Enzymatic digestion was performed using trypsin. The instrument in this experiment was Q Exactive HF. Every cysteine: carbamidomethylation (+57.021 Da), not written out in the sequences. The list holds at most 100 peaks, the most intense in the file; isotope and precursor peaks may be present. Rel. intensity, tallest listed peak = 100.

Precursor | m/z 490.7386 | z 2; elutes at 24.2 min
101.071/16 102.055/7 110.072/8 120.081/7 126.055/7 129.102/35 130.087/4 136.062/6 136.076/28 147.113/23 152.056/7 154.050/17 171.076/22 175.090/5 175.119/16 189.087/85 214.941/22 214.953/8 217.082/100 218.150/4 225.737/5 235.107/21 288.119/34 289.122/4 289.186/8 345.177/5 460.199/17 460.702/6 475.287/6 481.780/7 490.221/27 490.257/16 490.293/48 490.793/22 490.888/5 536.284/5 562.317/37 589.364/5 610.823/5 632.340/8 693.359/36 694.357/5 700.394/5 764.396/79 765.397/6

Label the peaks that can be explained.
y1 +K	147.113
y2 +A	218.150
y3 +A	289.186
y5 +SV	475.287
y6 +S	562.317
y7 +M	693.359
y8 +A	764.396
b2 +SE	217.082
b3 +A	288.119
y1-H2O	129.102
y1-NH3	130.087
a2	189.087
internal SSVA	345.177
E immonium	102.055
b3 isotope	289.122
y7 isotope	694.357
y8 isotope	765.397

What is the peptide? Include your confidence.
SEAMSSVAAK
Conf.: secure

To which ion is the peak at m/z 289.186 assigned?
The m/z 289.186 peak is y3, meaning the last 3 residues (AAK), charge 1+.

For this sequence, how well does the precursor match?
theoretical_mz=490.7395; error=-1.8 ppm.

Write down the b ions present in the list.
b2 and b3.